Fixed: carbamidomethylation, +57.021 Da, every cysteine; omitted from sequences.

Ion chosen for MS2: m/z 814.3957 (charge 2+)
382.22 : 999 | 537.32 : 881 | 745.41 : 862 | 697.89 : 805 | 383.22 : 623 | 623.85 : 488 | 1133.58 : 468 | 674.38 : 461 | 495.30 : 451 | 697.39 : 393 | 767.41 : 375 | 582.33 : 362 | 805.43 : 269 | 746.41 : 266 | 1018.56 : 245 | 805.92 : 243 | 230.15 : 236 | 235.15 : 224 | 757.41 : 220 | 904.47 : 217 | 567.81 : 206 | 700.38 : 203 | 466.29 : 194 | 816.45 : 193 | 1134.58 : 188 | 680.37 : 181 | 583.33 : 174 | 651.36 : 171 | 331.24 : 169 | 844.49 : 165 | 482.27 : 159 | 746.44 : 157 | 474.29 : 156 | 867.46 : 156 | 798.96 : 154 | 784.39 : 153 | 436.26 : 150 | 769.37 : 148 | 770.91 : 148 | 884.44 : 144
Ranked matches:
* SFFLSSDVAHAVHPN: almost certain, 99%
Modifications: none
Elemental formula: C74H106N20O22
Theoretical neutral mass: 1626.7791 Da
Mass error: -1.4 ppm
Backbone bonds with an ion: 11 of 14
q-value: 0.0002
From protein: Aspartyl aminopeptidase 4 (APE4, P38821)
Residues: 356-370
Observed mass: 1626.777 Da
Order not fixed by the main ion series: S6-D7, V12-H13, P14-N15
Fragment ions:
- 382.22: b3
- 537.32: y5
- 745.41: y7
- 623.85: y12++
- 1133.58: y11
- 674.38: y6
- 495.30: b4
- 697.39: y13++
- 582.33: b5
- 805.43: precursor-H2O++
- 746.41: y7 M+1
- 230.15: y2
- 235.15: b2
- 466.29: y4
- 1134.58: y11 M+1
- 583.33: b5 M+1
- 651.36: b6-H2O
- 844.49: y8
- 784.39: b7
- 770.91: y14++

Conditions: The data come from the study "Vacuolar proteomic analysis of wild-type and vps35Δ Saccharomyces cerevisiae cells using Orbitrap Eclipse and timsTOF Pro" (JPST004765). The sample was obtained from Saccharomyces cerevisiae. Digestion protease: trypsin. MS2 resolution: low (0.5 m/z tolerance).